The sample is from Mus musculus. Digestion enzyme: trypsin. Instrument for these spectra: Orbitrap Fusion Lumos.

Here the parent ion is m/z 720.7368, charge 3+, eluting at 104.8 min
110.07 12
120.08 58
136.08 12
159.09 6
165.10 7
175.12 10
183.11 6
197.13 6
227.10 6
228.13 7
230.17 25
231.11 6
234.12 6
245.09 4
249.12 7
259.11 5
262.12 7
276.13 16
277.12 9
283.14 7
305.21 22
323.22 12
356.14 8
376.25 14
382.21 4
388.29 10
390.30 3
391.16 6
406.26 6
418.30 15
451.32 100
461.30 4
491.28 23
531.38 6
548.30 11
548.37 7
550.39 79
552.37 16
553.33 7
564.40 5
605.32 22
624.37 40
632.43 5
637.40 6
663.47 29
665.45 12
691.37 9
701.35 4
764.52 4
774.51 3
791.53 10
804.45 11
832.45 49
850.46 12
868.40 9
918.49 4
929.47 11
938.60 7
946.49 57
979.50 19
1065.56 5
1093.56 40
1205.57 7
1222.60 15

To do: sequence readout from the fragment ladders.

The neutral mass calculated from the precursor m/z 720.7368 and charge 3+ is 2159.189 Da.

Beginning at water plus a proton (19.018), read the y ions from the C-terminus:
y1 451.32: +432.30 = K(+304.21)
y2 550.39: +99.07 = V
y3 663.47: +113.08 = L/I
y4 791.53: +128.06 = Q
y5 938.60: +147.07 = F
The last y ion falls 1221.60 short of MH+, which corresponds to a gap, not read here

We read the b series from the N-terminus, starting from a proton (1.007):
b1 376.25: +375.24 = A with the terminal +304.21
b2 491.28: +115.03 = D
b3 548.30: +57.02 = G
b4 605.32: +57.02 = G
b6 832.45: +227.13 = a gap, perhaps A + R, or L/I + N, or Q + V
b7 946.49: +114.04 = N
b8 1093.56: +147.07 = F
b9 1222.60: +129.04 = E

Reading, N- to C-terminus: [TMTpro]-ADGG{227.13}NFEFQLVK[TMTpro] (unresolved stretches are given as masses). L = Leu or Ile.

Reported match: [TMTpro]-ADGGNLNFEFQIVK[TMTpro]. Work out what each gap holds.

- NL: calculated 227.127, observed 227.13
The whole peptide comes to 2159.187 Da, against 2159.189 measured.

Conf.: firm
Fragment assignments: 120.08: Imm-F; 228.13: NL internal; 234.12: NF-CO internal; 249.12: FE-CO internal; 259.11: FE-H2O internal; 262.12: NF internal; 276.13: FQ internal; 277.12: FE internal; 305.21: tag ion; 376.25: b1; 391.16: NFE internal; 451.32: y1; 491.28: b2; 548.30: b3; 550.39: y2; 605.32: b4; 663.47: y3; 701.35: b5-H2O; 774.51: y4-NH3; 791.53: y4; 804.45: a6; 832.45: b6; 918.49: a7; 929.47: b7-NH3; 938.60: y5; 946.49: b7; 1065.56: a8; 1093.56: b8; 1205.57: b9-NH3; 1222.60: b9